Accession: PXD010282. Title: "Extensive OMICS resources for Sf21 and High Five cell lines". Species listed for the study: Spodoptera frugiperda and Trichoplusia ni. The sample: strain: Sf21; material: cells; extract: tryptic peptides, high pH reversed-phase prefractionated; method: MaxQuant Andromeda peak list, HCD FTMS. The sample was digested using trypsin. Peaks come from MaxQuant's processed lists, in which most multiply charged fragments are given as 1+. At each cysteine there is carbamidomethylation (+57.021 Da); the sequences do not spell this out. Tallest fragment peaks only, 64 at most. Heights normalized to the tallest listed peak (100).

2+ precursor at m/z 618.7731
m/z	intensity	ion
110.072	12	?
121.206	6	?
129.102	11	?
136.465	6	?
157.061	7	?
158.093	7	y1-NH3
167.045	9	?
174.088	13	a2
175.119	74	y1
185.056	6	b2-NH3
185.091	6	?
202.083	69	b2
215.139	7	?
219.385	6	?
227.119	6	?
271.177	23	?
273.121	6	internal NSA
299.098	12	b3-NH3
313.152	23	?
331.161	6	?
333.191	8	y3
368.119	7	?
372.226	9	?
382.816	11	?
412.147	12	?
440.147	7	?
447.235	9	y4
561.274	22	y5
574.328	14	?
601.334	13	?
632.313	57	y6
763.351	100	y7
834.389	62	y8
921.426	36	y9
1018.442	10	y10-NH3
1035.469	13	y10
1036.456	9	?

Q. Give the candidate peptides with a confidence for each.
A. SNNSAMANNGTR
Assignment confidence: 99%